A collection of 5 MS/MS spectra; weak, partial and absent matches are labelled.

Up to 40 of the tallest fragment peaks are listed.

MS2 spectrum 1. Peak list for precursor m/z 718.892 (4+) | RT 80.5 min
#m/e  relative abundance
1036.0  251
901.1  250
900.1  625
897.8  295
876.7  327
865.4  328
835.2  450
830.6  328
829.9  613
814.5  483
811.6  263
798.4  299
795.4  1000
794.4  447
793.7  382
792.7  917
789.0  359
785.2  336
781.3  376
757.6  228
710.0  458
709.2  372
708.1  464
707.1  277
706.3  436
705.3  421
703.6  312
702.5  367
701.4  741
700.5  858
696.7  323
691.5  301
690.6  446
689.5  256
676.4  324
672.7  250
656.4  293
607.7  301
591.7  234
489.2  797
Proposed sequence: VGAGAPVYLAAVLEYLAAEVLELAGN[Deamidated]AAR (confidence 55%); alternatively something unlisted (confidence 45%)
What each peak is:
489.2: y5+
829.9: b17++
794.4: b16++
781.3: y15++
865.4: b18++
656.4: b14++
1036.0: b21++

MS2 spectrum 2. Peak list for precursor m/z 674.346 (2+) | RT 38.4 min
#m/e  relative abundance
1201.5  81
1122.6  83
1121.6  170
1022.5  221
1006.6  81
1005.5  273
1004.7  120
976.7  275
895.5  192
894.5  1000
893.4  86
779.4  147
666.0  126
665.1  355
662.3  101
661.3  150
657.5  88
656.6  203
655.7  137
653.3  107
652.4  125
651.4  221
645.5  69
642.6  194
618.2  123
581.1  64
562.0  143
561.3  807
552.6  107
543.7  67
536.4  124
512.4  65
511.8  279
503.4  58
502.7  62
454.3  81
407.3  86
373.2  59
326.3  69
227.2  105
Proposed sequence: LLVQN[Deamidated]QDEM[Oxidation]LK (confidence 98%)
Calculated monoisotopic mass: 1346.6752 Da | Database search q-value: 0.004 | Residues the ladder does not order: M9-L10
What each peak is:
894.5: y7+
561.3: y9++
665.1: parent-H2O++
511.8: y8++
1005.5: y8-NH3+
1022.5: y8+
651.4: y5+
895.5: y7+ M+1
1121.6: y9+
779.4: y6+
536.4: y4+
618.2: y10++
227.2: b2+
407.3: y3+
1122.6: y9+ M+1
454.3: b4+
1006.6: y8-NH3+ M+1
1201.5: b10+
326.3: b3+
502.7: y8-H2O++

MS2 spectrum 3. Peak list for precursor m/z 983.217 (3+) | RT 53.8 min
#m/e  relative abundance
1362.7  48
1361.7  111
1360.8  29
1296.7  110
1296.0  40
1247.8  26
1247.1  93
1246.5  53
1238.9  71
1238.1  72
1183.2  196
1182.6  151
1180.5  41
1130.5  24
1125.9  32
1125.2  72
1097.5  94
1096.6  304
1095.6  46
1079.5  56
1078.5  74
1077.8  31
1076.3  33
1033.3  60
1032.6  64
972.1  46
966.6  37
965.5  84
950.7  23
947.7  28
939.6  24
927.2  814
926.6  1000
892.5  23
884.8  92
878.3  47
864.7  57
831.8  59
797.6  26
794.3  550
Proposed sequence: GSIVVQN[Deamidated]GQVLPPAPPPKLDAAPAAAAAPTK (confidence 85%); alternatively something unlisted (confidence 15%)
Calculated monoisotopic mass: 2946.6179 Da | Species: Magallana gigas | Residues the ladder does not order: G1-V5, N7-L11, P12-A14, P15-L19, P23-K31
What each peak is:
926.6: y20++
794.3: y17++
1096.6: b11+ or y23++
1182.6: y25++
1361.7: b14+
1247.1: y26++
965.5: b10-H2O+
1078.5: b11-H2O+
1362.7: b14+ M+1
966.6: b10-H2O+ M+1
1076.3: b22++
947.7: b19++
797.6: y9+
939.6: y11+

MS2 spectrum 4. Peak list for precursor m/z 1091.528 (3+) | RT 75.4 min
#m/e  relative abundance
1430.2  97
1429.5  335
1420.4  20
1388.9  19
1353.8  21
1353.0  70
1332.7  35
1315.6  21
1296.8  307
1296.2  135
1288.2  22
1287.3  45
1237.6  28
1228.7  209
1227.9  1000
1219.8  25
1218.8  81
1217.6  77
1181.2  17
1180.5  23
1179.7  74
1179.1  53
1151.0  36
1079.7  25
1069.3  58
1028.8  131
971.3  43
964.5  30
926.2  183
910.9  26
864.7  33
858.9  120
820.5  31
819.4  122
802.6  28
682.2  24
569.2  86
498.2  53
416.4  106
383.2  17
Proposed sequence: EN[Ammonia-loss]GVDAIHPGYGFLSERDDFAQQVLDAGIR (confidence 35%); alternatively something unlisted (confidence 65%)
What each peak is:
1227.9: y22++
1429.5: b26++
926.2: y25+++
1296.2: y23++
1028.8: b19++
819.4: b8+
416.4: y4+
569.2: b6+
1218.8: y22-H2O++
1217.6: y11+
1179.1: y21++
498.2: b5+
1287.3: y23-H2O++
1332.7: y12+
864.7: y23+++
820.5: b8+ M+1
964.5: y26+++
682.2: b7+
383.2: b4+

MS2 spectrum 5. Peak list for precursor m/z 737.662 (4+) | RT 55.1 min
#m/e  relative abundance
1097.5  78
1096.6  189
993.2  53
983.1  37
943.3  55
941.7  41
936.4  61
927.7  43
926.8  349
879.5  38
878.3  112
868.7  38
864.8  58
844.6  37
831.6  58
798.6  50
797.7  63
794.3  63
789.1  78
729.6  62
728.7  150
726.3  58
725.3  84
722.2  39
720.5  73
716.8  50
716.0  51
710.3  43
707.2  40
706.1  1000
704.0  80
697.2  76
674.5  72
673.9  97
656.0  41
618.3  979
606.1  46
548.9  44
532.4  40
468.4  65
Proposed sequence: GSIVVQN[Deamidated]GQVLPPAPPPKLDAAPAAAAAPTK (confidence 55%); alternatively something unlisted (confidence 45%)
What each peak is:
618.3: y20+++
926.8: y20++
1096.6: b11+ or y23++
878.3: y19++
697.2: y15++
983.1: y21++

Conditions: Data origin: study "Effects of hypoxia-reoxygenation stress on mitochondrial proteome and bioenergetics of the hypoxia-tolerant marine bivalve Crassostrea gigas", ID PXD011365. The biological source of the sample is Magallana gigas. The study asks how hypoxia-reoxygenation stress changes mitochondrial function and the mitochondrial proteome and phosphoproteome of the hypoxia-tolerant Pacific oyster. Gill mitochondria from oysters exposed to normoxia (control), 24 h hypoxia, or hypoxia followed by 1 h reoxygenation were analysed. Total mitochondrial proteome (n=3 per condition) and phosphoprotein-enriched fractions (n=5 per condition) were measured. The sample was digested using trypsin. MS/MS fragmentation: CID. MS2 resolution: low (0.5 m/z tolerance).